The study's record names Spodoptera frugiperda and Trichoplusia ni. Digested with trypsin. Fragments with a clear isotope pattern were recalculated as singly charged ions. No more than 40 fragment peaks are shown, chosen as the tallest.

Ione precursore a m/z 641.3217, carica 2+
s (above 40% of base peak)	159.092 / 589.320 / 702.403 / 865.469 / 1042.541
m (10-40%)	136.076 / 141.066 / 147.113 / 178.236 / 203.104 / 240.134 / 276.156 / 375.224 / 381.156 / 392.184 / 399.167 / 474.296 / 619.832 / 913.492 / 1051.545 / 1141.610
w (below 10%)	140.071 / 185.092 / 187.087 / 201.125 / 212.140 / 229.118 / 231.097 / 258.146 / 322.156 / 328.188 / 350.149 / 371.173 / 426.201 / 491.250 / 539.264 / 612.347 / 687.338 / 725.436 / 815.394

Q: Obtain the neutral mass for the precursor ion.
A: Neutral mass: 1280.629 Da; formula: (m/z − 1.00728) × 2.

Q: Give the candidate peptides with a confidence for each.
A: ETWYLDVVEK (99%)

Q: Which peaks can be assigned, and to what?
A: 136.076 is Imm-Y, 147.113 is y1, 159.092 is Imm-W, 201.125 is int(LD-CO), 203.104 is a2, 229.118 is int(LD), 231.097 is b2, 258.146 is y2-H2O, 276.156 is y2, 322.156 is int(WY-CO), 328.188 is int(LDV), 350.149 is int(WY), 375.224 is y3, 392.184 is int(YLD), 399.167 is b3-H2O, 474.296 is y4, 491.250 is int(YLDV), 589.320 is y5, 702.403 is y6, 865.469 is y7, 1051.545 is y8

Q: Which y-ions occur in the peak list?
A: y1, y2, y3, y4, y5, y6, y7 and y8.

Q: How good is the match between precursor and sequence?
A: With a calculated m/z of 641.3217, the error comes to 0.0 ppm.

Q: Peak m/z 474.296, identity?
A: mz=474.296; ion=y4; description=the last 4 residues (VVEK), charge 1+

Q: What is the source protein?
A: Uncharacterized protein LOC113507913 (LOC113507919, A0A7E5X0H6, Trichoplusia ni), residues 7 to 16.